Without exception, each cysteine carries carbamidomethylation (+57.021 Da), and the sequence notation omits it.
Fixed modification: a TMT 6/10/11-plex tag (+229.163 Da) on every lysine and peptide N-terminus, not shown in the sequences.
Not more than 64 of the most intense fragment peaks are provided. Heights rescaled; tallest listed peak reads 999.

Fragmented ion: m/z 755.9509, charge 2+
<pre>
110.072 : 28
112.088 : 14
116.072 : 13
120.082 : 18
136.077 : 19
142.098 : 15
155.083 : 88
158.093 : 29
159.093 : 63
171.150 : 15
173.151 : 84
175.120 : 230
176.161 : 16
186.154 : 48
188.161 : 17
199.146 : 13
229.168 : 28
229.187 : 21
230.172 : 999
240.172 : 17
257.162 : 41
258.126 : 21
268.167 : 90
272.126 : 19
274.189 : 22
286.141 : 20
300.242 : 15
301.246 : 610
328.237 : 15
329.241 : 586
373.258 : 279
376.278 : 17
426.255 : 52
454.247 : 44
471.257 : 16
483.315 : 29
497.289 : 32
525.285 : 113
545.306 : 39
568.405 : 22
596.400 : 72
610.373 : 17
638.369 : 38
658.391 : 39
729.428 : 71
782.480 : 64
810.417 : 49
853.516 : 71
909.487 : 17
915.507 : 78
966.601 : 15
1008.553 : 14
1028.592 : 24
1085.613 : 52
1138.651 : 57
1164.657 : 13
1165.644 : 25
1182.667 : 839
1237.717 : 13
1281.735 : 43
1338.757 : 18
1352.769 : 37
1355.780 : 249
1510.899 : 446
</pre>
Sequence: VPGLWAIGDVVR
Confidence: 99%
Elemental formula: C68[13C]4H116N17[15N]O17
Monoisotopic mass: 1509.8870 Da
Intensity explained: 86%
Bonds covered: 10 of 11
From protein: Dihydrolipoyl dehydrogenase (odhL, P52992)
Protein's organism: Cupriavidus necator
Neutral mass: 1509.887 Da
Annotated peaks:
- imm R-NH3, 112.088
- int(PG), 155.083
- y1-NH3, 158.093
- imm W, 159.093
- int(VV-CO), 171.150
- y1, 175.120
- int(VV), 199.146
- intact tag, 230.172
- y2-NH3, 257.162
- int(WA), 258.126
- int(PGL), 268.167
- int(GDV), 272.126
- y2, 274.189
- int(IGD), 286.141
- a1, 301.246
- b1, 329.241
- y3, 373.258
- int(PGLW), 454.247
- y4-NH3, 471.257
- b3, 483.315
- int(PGLWA), 525.285
- y5, 545.306
- a4, 568.405
- b4, 596.400
- int(PGLWAI), 638.369
- y6, 658.391
- y7, 729.428
- b5, 782.480
- b6, 853.516
- y8, 915.507
- b7, 966.601
- y9, 1028.592
- y10, 1085.613
- b9, 1138.651
- y11-H2O, 1164.657
- y11-NH3, 1165.644
- y11, 1182.667
- b10, 1237.717
- prec, 1510.899

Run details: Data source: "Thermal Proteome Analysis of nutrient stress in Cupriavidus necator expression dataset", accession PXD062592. The sample analysed here came from Cupriavidus necator H16. The sample: strain: H16; material: cells. Cleaved with trypsin. Acquisition was done on Q Exactive. Fragment peaks have been charge-reduced to 1+ wherever their charge could be determined.